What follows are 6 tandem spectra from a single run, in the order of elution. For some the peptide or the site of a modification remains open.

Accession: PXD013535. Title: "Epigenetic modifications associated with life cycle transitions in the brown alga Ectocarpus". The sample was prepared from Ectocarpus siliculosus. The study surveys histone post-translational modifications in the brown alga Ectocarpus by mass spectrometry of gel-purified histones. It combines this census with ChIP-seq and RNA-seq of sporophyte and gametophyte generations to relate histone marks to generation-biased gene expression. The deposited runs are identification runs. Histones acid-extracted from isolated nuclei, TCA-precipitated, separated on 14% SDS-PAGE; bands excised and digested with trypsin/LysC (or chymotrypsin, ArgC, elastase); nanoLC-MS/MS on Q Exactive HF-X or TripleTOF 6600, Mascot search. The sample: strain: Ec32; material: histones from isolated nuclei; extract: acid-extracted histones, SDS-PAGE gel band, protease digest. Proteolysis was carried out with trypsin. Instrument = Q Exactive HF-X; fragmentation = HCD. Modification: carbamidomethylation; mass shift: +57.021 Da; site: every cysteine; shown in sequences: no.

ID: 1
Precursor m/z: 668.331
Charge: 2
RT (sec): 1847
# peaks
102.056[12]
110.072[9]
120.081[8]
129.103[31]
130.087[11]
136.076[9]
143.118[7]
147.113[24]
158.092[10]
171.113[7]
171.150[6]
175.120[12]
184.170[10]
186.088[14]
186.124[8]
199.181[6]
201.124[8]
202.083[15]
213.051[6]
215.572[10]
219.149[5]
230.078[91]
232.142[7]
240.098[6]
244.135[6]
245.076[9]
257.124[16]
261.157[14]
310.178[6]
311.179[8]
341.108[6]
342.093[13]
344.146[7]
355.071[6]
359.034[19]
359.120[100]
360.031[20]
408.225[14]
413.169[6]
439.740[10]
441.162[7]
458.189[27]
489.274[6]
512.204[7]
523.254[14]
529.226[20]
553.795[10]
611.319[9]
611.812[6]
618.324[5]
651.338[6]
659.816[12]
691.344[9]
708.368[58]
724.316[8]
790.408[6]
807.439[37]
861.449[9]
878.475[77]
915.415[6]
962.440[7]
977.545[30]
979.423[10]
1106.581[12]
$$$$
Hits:
- NDEVAVGKDFNK (secure, 99%)
Share of listed intensity explained: 74% | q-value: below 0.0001 | Source protein: Eukaryotic translation initiation factor 3 subunit F (EIF3f, D8LDJ7)
Peak labels:
359.120  b3
230.078  b2
878.475  y8
708.368  y6
807.439  y7
129.103  y1-H2O
977.545  y9
458.189  b4
147.113  y1
529.226  b5
202.083  a2
523.254  y4
408.225  y3
261.157  y2
342.093  b3-NH3
102.056  Imm-E
1106.581  y10
659.816  p-NH3^2
130.087  y1-NH3
553.795  y10^2
439.740  y8^2
691.344  y6-NH3
245.076  internal-DE
861.449  y8-NH3
120.081  Imm-F
186.124  internal-GK
143.118  internal-VA-CO
171.113  internal-VA
441.162  b4-NH3
344.146  internal-DEV
512.204  b5-NH3
213.051  b2-NH3
489.274  y9^2
790.408  y7-NH3
341.108  b3-H2O

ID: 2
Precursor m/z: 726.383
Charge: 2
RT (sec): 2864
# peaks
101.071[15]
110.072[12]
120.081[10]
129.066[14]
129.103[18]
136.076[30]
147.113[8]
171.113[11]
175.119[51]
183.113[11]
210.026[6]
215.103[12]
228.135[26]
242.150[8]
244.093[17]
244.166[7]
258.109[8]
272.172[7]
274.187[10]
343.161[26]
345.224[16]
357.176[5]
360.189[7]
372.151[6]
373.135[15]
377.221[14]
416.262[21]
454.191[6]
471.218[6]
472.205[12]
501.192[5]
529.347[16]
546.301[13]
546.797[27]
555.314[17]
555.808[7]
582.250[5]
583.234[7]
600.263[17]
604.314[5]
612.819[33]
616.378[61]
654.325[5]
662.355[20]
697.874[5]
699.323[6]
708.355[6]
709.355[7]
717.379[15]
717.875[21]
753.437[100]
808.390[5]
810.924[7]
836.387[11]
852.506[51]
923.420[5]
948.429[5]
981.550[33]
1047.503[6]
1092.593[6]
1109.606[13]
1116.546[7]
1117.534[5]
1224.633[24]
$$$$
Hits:
- GAVDQEVHSLAAVR (secure, 99%)
Share of listed intensity explained: 80% | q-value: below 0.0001 | Source protein: Uncharacterized protein (Esi_0177_0008, D7FN77)
Peak labels:
753.437  y7
616.378  y6
852.506  y8
175.119  y1
981.550  y9
612.819  y11^2
546.797  y10-NH3^2
228.135  b3
343.161  b4
1224.633  y11
717.875  p-NH3^2
416.262  y4
662.355  y12^2
244.093  internal-DQ
600.263  b6
345.224  y3
529.347  y5
717.379  p-H2O^2
101.071  a2
373.135  internal-DQE
129.066  b2
377.221  y7^2
546.301  y10-H2O^2
1109.606  y10
472.205  internal-VDQE
215.103  internal-VD
110.072  Imm-H
836.387  b8
171.113  internal-AV
274.187  y2
242.150  internal-AAV
258.109  internal-QE
583.234  b6-NH3
454.191  b5-NH3
471.218  b5
357.176  internal-QEV
923.420  b9
582.250  b6-H2O
808.390  a8
697.874  y13^2

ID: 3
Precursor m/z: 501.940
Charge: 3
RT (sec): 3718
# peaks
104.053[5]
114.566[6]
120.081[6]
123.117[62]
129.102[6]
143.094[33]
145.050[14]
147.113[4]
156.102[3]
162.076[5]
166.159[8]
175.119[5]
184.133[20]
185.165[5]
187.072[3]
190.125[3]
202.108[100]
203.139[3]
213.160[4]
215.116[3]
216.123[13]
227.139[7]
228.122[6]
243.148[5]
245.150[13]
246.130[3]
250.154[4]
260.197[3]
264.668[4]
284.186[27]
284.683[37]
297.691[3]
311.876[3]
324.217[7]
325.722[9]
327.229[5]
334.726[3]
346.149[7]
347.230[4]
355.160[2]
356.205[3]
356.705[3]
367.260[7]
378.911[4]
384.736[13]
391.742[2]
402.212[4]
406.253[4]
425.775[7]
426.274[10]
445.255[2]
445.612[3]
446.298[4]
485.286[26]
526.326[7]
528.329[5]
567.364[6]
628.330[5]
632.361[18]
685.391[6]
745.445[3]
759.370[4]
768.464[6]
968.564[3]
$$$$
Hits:
- AKELADMIGEVSIK (probable, 90%)
Share of listed intensity explained: 9% | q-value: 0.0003 | Source protein: Hyaluronan/mRNA-binding protein domain-containing protein (Esi_0378_0023, D7FZM3)
Peak labels:
632.361  y6
129.102  y1-H2O
628.330  b6
104.053  Imm-M
759.370  b7
147.113  y1
446.298  y4
347.230  y3
745.445  y7
260.197  y2

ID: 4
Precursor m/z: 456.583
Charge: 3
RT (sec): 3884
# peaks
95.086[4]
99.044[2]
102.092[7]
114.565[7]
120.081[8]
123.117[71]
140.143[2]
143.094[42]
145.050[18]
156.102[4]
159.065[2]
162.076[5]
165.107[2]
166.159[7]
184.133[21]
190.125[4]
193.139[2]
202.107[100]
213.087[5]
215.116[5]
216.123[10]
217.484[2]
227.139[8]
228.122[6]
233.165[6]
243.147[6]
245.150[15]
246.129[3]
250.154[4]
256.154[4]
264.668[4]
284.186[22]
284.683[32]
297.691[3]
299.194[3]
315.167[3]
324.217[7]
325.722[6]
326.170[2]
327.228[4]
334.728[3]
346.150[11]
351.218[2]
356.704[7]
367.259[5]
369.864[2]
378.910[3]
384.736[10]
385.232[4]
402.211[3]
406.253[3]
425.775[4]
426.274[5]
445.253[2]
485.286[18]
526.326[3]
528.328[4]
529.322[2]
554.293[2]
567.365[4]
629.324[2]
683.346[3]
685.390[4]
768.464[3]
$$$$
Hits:
- LFPDLVELHER (uncertain, 60%)
Peak labels:
120.081  Imm-F
243.147  b2-H2O
233.165  a2
685.390  b6
683.346  y5
554.293  y9^2
369.864  y9^3

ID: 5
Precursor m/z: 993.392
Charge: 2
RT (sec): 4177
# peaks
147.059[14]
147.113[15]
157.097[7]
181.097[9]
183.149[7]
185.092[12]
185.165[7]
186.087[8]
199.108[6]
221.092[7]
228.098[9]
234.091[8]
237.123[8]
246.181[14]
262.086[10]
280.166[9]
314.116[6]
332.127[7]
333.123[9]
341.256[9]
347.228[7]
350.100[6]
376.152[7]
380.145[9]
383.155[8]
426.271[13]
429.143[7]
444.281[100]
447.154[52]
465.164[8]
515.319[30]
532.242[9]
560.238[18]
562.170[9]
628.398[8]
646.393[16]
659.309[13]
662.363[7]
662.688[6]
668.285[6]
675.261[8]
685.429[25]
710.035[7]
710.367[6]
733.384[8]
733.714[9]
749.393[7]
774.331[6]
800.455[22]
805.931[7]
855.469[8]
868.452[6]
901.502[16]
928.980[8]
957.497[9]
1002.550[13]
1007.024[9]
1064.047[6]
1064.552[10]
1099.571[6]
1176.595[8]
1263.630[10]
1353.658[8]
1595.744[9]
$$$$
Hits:
- YGEDYWM(ox)EDIDQYDK (probable, 90%)
Share of listed intensity explained: 13% | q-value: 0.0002 | Source protein: Phosphoadenylyl-sulfate reductase (Thioredoxin) (Esi_0274_0029, D7FUM6)
Peak labels:
447.154  b4-H2O
147.113  y1
465.164  b4
221.092  b2
332.127  b3-H2O
668.285  y5

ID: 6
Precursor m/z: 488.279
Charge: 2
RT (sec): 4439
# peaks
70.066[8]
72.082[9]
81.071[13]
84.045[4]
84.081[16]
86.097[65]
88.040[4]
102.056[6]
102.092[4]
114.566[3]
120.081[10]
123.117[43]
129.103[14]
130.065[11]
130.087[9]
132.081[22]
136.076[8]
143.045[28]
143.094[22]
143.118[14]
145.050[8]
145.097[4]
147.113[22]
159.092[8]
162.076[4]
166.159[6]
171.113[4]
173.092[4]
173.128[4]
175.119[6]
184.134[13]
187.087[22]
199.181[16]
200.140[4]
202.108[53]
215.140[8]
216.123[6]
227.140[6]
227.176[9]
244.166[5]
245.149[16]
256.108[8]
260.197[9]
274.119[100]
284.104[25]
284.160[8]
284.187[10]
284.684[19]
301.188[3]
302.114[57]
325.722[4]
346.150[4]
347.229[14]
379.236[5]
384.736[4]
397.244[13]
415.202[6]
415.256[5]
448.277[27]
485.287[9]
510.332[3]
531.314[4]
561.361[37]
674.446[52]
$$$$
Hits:
- DWLITSIK (secure, 99%)
Share of listed intensity explained: 52% | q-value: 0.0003 | Source protein: Glucose-6-phosphate isomerase (Esi_0060_0128, D8LQV8)
Peak labels:
274.119  a2
86.097  Imm-L/I
302.114  b2
674.446  y6
561.361  y5
448.277  y4
284.104  b2-H2O
147.113  y1
84.081  Imm-K-NH3
199.181  internal-LI-CO
129.103  y1-H2O
347.229  y3
227.176  internal-LI
260.197  y2
130.087  y1-NH3
159.092  Imm-W
215.140  internal-IT
415.202  b3
415.256  internal-LITS
88.040  a1